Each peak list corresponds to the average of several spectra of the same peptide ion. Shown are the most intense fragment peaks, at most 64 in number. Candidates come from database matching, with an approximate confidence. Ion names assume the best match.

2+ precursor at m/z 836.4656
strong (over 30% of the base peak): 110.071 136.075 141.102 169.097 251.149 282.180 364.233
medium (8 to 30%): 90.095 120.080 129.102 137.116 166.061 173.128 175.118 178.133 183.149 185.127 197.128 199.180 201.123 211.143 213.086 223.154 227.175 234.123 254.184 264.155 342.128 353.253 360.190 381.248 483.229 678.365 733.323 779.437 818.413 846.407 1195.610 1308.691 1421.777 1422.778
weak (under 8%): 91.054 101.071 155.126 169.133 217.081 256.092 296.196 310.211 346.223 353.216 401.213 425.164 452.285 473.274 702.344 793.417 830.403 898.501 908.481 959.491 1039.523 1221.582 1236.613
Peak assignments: 185.127 y1 +R(+10.01), 282.180 y2 +P, 353.216 y3 +A, 779.437 y7, 908.481 y8 +E, 1039.523 y9 +M, 1195.610 y11 +GV, 1308.691 y12 +L, 1421.777 y13 +I, 251.149 b2 +LH, 364.233 b3 +I, 346.223 b3-H2O, 223.154 a2, 101.071 imm. Q, 110.071 imm. H, 1422.778 y13 iso1
ID: LHILGVMEQAINAPR(+10.01)
Est. probability: 98%
Theoretical neutral mass: 1670.9166 Da
Share of listed intensity explained: 38%
Bond coverage: 9 of 14
Residues the ladder does not order: L1-H2, G5-V6, Q9-N12

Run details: Sample from Escherichia coli. Fragmentation method: HCD.